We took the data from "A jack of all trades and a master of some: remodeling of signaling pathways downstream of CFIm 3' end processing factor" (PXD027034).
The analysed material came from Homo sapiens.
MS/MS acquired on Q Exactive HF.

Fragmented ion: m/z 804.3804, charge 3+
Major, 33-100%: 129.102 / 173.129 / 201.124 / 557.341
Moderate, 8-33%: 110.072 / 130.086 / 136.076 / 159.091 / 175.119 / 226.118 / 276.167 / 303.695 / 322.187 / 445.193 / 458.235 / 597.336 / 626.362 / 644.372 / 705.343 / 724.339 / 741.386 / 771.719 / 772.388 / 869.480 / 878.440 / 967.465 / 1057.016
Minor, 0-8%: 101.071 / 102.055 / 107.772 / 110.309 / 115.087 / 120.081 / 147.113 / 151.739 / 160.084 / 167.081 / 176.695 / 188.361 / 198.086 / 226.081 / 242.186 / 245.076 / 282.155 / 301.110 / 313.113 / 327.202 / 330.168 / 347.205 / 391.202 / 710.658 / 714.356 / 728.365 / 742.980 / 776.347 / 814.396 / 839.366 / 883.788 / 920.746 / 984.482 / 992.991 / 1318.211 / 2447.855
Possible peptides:
1. TVEDLKNNESQWKDS[+79.9663]PLATR (0.99)
Chemical formula: C99H160N29O39P | Precursor error: +1.2 ppm | Source protein: Ubiquitin conjugation factor E4 B (UBE4B, O95155) | Residues: 789-808 | Protein's organism: Homo sapiens | Measured neutral mass: 2410.119 Da
Peak labels: 101.07 immonium Q; 102.06 immonium E; 159.09 immonium W; 173.13 a2; 175.12 y1; 201.12 b2; 242.19 int. LK; 245.08 int. ED; 276.17 y2; 330.17 b3; 347.21 y3; 445.19 b4; 557.34 y5; 626.36 y6-H3PO4; 724.34 y6; 741.39 y7-H3PO4; 771.72 precursor-H3PO4^3; 814.40 y14-H3PO4^2; 839.37 y7; 869.48 y8-H3PO4; 878.44 y15-H3PO4^2; 967.47 y8; 1057.02 y18-H3PO4^2